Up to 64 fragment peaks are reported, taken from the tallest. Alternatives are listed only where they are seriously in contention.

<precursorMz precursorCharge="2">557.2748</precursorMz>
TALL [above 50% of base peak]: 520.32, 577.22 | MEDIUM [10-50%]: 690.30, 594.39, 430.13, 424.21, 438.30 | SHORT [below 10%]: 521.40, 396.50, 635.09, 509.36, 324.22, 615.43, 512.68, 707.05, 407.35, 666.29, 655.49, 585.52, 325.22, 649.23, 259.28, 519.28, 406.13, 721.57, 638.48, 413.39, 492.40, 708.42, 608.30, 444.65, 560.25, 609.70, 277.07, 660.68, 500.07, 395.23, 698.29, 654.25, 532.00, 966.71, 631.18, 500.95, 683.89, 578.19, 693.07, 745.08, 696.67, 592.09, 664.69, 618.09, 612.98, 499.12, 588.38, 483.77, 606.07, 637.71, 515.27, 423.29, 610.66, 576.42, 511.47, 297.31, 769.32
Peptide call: VNPLLGNEEE [99%]
PTMs: none
Elemental formula: C47H76N12O19
Monoisotopic mass: 1112.5350 Da
Precursor mass error: +0.1 ppm
Intensity explained: 58%
Backbone bonds with an ion: 5 of 9
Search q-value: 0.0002
Source protein: Arginase (aru1, Q10066)
Protein positions: 293-302
Organism: Schizosaccharomyces pombe
Neutral mass: 1112.535 Da
Matched peaks:
277.07: y2
406.13: y3
424.21: b4
509.36: a5
519.28: b5-H2O
520.32: y4
521.40: y4 isotope
576.42: b6-H2O
577.22: y5
578.19: y5 isotope
594.39: b6
690.30: y6
708.42: b7

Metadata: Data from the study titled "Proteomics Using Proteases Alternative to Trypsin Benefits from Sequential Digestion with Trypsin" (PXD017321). organism=Schizosaccharomyces pombe OY26. Conditions of this sample: strain: oy26; material: whole cell lysate; extract: in-gel digest with GluC. Protease used: Glu-C. The instrument in this experiment was LTQ Orbitrap Elite; ions were fragmented by CID. The fragment scans are low resolution (about ±0.5 m/z).